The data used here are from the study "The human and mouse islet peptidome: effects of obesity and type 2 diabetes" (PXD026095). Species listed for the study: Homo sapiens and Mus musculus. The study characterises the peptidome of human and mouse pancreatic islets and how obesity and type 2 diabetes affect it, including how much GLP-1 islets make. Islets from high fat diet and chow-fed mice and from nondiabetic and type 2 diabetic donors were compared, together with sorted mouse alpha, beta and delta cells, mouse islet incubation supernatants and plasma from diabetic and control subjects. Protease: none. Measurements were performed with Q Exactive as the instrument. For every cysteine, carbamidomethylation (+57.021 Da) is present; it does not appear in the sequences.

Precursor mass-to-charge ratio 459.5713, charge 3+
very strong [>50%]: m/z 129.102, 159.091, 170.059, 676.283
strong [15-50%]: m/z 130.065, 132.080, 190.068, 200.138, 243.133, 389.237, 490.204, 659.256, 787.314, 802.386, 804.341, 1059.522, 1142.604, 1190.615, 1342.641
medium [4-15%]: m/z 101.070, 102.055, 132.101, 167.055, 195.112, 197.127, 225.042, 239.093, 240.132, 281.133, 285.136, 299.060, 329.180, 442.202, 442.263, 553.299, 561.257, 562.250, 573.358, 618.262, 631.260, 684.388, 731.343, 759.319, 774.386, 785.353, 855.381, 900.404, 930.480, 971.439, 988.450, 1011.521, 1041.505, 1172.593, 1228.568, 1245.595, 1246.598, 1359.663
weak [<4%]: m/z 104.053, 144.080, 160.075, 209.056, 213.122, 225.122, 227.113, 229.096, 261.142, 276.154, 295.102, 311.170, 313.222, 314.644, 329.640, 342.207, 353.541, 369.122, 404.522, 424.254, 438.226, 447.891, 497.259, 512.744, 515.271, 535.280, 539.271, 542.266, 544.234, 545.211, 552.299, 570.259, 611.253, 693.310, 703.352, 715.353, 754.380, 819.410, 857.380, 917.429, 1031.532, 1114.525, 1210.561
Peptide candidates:
  WSRMDQLAKEL - 99%
Molecular formula: C60H97N17O18S
Precursor mass error: +0.2 ppm
Bonds covered: 9 of 10
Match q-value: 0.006
Observed mass: 1375.692 Da
Order not shown by the fragments: R3-M4
Labelled peaks:
101.070,imm(Q)
102.055,imm(E)
104.053,imm(M)
132.101,y1
159.091,imm(W)
243.133,y2-H2O
261.142,y2
281.133,b4^2
311.170,AKE-H2O internal
313.222,LAK internal
329.180,AKE internal
329.640,b5-H2O^2
342.207,y6-H2O^2
389.237,y3
442.263,y4-H2O
490.204,SRMD internal
544.234,b4-NH3
552.299,y9^2
561.257,b4
573.358,y5
659.256,b5-NH3
676.283,b5
684.388,y6-NH3
787.314,b6-NH3
804.341,b6
900.404,b7-NH3
917.429,b7
971.439,b8-NH3
1172.593,y10-H2O
1190.615,y10
1228.568,b10-NH3
1245.595,b10
1246.598,b10 isotope